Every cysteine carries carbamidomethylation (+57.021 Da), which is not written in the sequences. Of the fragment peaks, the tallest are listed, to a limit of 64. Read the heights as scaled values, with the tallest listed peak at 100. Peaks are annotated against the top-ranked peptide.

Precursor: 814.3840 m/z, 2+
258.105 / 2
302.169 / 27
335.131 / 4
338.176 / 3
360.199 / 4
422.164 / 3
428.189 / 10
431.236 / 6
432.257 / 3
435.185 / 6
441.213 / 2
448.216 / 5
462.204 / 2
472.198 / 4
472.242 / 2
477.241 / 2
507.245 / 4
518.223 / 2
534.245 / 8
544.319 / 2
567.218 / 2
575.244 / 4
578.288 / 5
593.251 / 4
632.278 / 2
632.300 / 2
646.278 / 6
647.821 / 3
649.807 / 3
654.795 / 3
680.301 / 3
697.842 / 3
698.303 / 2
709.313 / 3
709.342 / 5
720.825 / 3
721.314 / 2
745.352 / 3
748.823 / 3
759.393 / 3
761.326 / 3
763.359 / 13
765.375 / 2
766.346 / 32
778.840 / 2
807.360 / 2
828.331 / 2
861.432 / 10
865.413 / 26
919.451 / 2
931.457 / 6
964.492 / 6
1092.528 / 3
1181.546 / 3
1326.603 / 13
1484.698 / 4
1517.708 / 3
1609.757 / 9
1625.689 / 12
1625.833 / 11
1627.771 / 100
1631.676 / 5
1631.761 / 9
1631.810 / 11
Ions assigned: 477.241: y5, 578.288: y6, 709.342: y7, 766.346: y8, 865.413: y9, 964.492: y10, 1092.528: y12, 435.185: b4, 593.251: b6, 763.359: b8, 919.451: b10, 518.223: b5-H2O, 575.244: b6-H2O, 646.278: b7-H2O, 745.352: b8-H2O, 1627.771: precursor
Possible peptides:
1) FSAETGAVVGMTSASGR (confidence 90%)
Elemental formula: C67H110N20O25S
Calculated monoisotopic mass: 1626.7672 Da
Share of listed intensity explained: 48%
Backbone bonds with an ion: 9 of 16
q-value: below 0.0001
Organism: Akkermansia muciniphila
Measured neutral mass: 1626.753 Da

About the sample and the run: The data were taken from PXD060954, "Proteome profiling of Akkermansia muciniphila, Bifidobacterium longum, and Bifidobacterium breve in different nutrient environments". The sample originates from Akkermansia muciniphila ATCC BAA-835. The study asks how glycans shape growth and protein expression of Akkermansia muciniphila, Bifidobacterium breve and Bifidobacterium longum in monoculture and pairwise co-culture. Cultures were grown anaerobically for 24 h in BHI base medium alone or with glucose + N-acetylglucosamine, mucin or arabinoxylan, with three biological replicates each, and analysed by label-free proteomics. Conditions of this sample: strain: ATCC BAA-835; treatment: monoculture; medium: BHI base medium; material: cell pellet; time: 24 h. Protease used: trypsin. Measured on timsTOF Pro.